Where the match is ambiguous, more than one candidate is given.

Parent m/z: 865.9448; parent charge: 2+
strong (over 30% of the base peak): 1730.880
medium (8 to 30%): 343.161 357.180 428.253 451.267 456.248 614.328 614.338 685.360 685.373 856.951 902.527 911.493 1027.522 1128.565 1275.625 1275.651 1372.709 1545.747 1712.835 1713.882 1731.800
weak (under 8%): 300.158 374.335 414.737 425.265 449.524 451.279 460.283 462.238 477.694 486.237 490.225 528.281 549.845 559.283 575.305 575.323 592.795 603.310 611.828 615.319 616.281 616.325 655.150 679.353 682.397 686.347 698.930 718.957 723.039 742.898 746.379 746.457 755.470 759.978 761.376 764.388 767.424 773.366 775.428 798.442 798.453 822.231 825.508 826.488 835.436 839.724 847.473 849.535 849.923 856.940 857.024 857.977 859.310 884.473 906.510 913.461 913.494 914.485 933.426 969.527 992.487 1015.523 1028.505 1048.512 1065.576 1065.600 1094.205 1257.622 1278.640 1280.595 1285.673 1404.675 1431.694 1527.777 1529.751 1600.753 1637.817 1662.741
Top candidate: IAGDVFTNDIAYYLR
Probability correct: 99%
PTMs: none | Precursor mass error: +4.3 ppm | Protein: Cell shape-determining protein MreB (mreB, A0A3M7TD22) | Protein positions: 184-198 | Stretches of unproven order: I1-D4, Y13-R15
Ion assignments: parent = 1730.880, y8 = 1027.522, y5 = 685.373, y10 = 1275.625, y9 = 1128.565, a5 = 428.253, int. NDI = 343.161, b5 = 456.248, y4 = 614.328, b4 = 357.180, y3 = 451.267, y10-H2O = 1257.622, y6 = 798.453, y13-NH3 = 1529.751, b6 = 603.310, parent-H2O++ = 856.940, y14-NH3 = 1600.753, b10-H2O = 1028.505, b12 = 1280.595, y7 = 913.461, b7-H2O = 686.347, b9 = 933.426, y11-NH3++ = 679.353

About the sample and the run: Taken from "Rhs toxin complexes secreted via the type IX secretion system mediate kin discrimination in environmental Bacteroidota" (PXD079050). Sample from Chryseobacterium nematophagum. Sample details: material: culture supernatant (secreted proteins); time: overnight culture; extract: TCA precipitation. Protein digestion was performed with trypsin. Recorded on timsTOF HT.